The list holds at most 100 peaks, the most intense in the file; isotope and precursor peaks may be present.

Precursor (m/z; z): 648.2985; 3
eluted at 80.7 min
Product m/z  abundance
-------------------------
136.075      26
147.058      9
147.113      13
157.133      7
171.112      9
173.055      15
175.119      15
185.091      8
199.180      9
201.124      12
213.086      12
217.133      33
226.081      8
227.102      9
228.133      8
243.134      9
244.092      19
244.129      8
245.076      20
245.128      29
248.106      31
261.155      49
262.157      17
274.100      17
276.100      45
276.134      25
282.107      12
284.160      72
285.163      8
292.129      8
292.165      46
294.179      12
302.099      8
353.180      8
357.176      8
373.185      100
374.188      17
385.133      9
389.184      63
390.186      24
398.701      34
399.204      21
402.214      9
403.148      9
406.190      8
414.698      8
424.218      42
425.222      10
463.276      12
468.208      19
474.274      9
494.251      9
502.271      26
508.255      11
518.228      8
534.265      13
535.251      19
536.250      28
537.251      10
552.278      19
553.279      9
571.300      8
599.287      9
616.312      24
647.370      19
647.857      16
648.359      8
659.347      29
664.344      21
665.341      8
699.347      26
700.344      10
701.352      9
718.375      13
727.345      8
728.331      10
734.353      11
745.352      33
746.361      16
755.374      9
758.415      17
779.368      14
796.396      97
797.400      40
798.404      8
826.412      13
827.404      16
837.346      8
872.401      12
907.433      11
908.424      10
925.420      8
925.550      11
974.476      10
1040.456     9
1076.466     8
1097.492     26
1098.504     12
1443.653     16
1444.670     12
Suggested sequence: TC(+71.04)LLNETGDEPFQYKN
Reliability: 75%
Other possibilities: none in contention
Measured neutral mass: 1941.874 Da
Annotated peaks: {"373.185": "int. PFQ", "796.396": "y6", "389.184": "b3", "261.155": "y2", "276.100": "b2", "424.218": "y3", "797.400": "y6 isotope", "398.701": "y6++", "745.352": "b6", "248.106": "a2", "536.250": "int. PFQY", "1097.492": "y9", "136.075": "imm(Y)", "699.347": "y5", "502.271": "b4", "616.312": "b5", "390.186": "b3 isotope", "399.204": "y6++ isotope", "664.344": "int. PFQYK", "552.278": "y4", "535.251": "y4-NH3", "274.100": "int. TGD", "262.157": "y2 isotope", "374.188": "int. PFQ isotope", "746.361": "b6 isotope", "779.368": "y6-NH3", "534.265": "y4-H2O", "1098.504": "y9 isotope", "907.433": "y7-H2O", "425.222": "y3 isotope", "537.251": "int. PFQY isotope", "728.331": "b6-NH3", "908.424": "y7-NH3", "700.344": "y5 isotope", "1040.456": "y8", "403.148": "int. ETGD", "599.287": "b5-NH3", "553.279": "y4 isotope", "474.274": "a4", "727.345": "b6-H2O", "357.176": "int. LNE", "798.404": "y6 2nd isotope", "244.129": "y2-NH3", "302.099": "int. GDE"}

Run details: Derived from Homo sapiens. Conditions of this sample: material: brain tissue, Brodmann area 39; extract: sarkosyl-insoluble fraction; clinical group: progressive supranuclear palsy. The protein sample was treated with trypsin for digestion. Mass spectrometer: Q Exactive HF. Fragmentation method: HCD.